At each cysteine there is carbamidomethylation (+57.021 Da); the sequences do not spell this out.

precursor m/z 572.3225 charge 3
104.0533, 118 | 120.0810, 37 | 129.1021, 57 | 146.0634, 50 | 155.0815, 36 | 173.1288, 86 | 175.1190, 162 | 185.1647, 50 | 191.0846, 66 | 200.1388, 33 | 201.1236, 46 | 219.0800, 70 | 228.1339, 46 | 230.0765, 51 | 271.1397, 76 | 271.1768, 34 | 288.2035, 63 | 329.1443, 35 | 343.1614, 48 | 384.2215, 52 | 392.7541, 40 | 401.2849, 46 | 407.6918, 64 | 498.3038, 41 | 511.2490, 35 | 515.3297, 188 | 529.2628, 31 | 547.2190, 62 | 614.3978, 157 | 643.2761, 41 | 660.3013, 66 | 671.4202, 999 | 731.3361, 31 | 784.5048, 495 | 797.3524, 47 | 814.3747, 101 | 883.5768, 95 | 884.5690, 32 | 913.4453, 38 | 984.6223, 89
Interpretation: MSVDNLATVIGVNLIR
Estimated probability: 0.99
Mods: none; Elemental formula: C74H131N21O23S; Monoisotopic mass: 1713.9447 Da; Mass error: +0.5 ppm; Intensity explained: 89%; Bonds covered: 12 of 15; Protein's organism: Homo sapiens; Observed mass: 1713.946 Da; Residues whose order the peaks leave open: M1-S2, V3-N5
Fragment matches:
104.05,imm M
173.13,TV-28 internal
175.12,y1
191.08,a2
200.14,NL-28 internal
201.12,TV internal
219.08,b2
228.13,NL internal
230.08,DN internal
271.14,GVN internal
271.18,y2-17
288.20,y2
329.14,VDN internal
343.16,DNL internal
384.22,IGVN internal
392.75,y7^2+
401.28,y3
498.30,y4-17
515.33,y4
547.22,b5
614.40,y5
643.28,b6-17
660.30,b6
671.42,y6
731.34,b7
784.50,y7
814.37,b8-18
883.58,y8
913.45,b9-18
984.62,y9

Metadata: Origin (species): Homo sapiens. Conditions of this sample: material: formalin-fixed paraffin-embedded tumor tissue; clinical group: diffuse large B-cell lymphoma; mixed: patient tumor and super-SILAC cell line standard; extract: tryptic peptides, strong anion exchange fractionation. Peptides were produced with trypsin as the protease. MS/MS fragmentation: HCD.